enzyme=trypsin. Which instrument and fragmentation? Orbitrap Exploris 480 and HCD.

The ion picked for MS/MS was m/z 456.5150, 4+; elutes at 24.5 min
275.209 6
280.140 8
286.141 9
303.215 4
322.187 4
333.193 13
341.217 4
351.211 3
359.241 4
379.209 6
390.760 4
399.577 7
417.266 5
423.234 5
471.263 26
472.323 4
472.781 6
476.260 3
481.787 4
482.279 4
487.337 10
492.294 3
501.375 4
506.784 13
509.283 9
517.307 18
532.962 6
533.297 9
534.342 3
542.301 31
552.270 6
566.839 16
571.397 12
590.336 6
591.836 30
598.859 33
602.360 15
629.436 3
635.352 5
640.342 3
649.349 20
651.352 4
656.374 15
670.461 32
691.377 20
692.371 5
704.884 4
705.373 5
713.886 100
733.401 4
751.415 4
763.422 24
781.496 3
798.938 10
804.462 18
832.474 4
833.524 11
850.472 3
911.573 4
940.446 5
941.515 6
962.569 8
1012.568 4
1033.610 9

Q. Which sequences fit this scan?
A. LLAVDDERPVLDAIKR - near certain, 99%

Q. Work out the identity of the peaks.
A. 286.141 AVD internal, 303.215 y2, 399.577 y10+++, 476.260 y12+++, 487.337 y4, 509.283 y13+++, 532.962 y14+++, 533.297 y14+++ isotope, 534.342 y9++, 598.859 y10++, 602.360 y5, 656.374 y11++, 704.884 y12-H2O++, 705.373 y12-NH3++, 713.886 y12++, 763.422 y13++, 798.938 y14++, 911.573 y8
Likely interfering peptide: YAVAEGFQLLKK, charge 3, m/z 456.26; its peaks: 275.209 y2, 501.375 y4, 629.436 y5, 833.524 y7, 962.569 y8, 1033.610 y9